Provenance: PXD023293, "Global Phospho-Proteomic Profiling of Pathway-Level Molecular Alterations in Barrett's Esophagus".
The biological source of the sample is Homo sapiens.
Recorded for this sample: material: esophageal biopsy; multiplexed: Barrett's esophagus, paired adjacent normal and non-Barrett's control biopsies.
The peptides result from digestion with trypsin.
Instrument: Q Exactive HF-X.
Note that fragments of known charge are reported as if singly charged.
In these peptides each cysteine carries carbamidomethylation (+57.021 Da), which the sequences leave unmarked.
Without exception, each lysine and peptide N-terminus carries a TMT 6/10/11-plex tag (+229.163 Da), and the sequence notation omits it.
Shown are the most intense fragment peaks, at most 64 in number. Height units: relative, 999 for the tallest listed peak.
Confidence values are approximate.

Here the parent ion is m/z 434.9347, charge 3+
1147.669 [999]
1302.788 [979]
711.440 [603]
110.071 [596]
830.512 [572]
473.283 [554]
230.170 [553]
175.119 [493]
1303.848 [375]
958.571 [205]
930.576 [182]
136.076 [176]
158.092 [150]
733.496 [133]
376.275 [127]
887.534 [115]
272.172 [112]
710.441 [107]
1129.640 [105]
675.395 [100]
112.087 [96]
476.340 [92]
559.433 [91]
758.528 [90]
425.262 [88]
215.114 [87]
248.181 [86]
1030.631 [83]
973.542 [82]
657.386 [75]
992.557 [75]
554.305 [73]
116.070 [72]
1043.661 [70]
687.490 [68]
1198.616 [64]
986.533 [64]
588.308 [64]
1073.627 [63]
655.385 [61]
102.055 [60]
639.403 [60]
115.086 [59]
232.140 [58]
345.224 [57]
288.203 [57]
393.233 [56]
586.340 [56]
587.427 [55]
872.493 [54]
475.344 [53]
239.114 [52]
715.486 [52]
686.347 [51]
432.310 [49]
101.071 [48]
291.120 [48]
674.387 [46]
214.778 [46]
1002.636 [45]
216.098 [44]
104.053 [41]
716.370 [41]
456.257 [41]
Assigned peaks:
  175.119 y1
  232.140 y2
  345.224 y3
  716.370 y7
  587.427 b1
  887.534 b4
  958.571 b5
  158.092 y1-NH3
  215.114 y2-NH3
  559.433 a1
  930.576 a5
  1302.788 precursor
  112.087 R-NH3 immonium
  230.170 cleaved tag
Best hit: KANDALGR
Match confidence: 90%
Lower-ranked matches: nothing close
Modified residues: only the fixed ones
Chemical formula: C50[13C]8H101N15[15N]2O16
Calculated mass: 1301.7821 Da
Error: +0.1 ppm
Backbone bonds with an ion: 5 of 7